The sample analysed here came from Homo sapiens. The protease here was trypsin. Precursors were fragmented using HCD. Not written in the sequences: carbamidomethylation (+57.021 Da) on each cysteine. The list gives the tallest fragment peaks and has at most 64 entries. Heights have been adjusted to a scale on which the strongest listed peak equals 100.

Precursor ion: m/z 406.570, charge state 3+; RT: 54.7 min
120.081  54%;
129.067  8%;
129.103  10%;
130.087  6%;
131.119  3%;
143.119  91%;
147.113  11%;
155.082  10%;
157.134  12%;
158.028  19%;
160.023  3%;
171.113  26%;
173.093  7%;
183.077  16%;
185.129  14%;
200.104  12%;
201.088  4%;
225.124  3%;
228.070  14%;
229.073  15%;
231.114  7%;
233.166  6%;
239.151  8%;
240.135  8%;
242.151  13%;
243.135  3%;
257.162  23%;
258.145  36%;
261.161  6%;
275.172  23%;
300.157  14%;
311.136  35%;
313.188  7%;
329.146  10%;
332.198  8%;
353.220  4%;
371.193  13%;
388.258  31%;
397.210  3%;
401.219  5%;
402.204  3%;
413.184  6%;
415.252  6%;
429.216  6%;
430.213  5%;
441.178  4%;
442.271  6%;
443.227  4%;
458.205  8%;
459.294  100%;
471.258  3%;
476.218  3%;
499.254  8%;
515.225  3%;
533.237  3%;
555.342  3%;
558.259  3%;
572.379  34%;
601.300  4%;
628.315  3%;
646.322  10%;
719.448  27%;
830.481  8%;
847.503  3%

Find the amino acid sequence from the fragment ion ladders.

The neutral mass calculated from the precursor m/z 406.570 and charge 3+ is 1216.688 Da.

With water plus a proton (19.018) as the starting point, the y ladder from the C-terminus reads:
y1 147.113: +128.095 = K
y2 275.172: +128.059 = Q
y3 388.258: +113.086 = L/I
y4 459.294: +71.036 = A
y5 572.379: +113.085 = L/I
y6 719.448: +147.069 = F
y7 847.503: +128.055 = Q
Last y ion to MH+: 370.19 = unidentified residues

b ladder as read from the N-terminus, with a proton (1.007) as the base:
b2 171.113: +170.106 = a gap (could be A + V, or G + L/I, in either order)
b3 300.157: +129.044 = E
b4 371.193: +71.036 = A
b5 499.254: +128.061 = Q
b6 646.322: +147.068 = F

Partial sequence: (170.106 Da)EAQFLALQK. Any L could be I.

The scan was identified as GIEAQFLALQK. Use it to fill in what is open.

170.106: GI, 170.106 by calculation
Peptide mass: 1216.682 Da (calculated).

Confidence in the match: almost certain
Peak identities:
y1: 147.113
y2: 275.172
y3: 388.258
y4: 459.294
y5: 572.379
y6: 719.448
y7: 847.503
b2: 171.113
b3: 300.157
b4: 371.193
b5: 499.254
b6: 646.322
y1-H2O: 129.103
y1-NH3: 130.087
y2-H2O: 257.162
y2-NH3: 258.145
y4-NH3: 442.271
y7-NH3: 830.481
b6-H2O: 628.315
a2: 143.119
a5: 471.258
internal LA-CO: 157.134
internal EA-CO: 173.093
internal EA-H2O: 183.077
internal LA: 185.129
internal AQ: 200.104
internal EA: 201.088
internal IE-H2O: 225.124
internal FL-CO: 233.166
internal LQ: 242.151
internal IE: 243.135
internal FL: 261.161
internal EAQ-H2O: 311.136
internal ALQ: 313.188
internal EAQ: 329.146
internal FLA: 332.198
internal EAQF: 476.218
immonium F: 120.081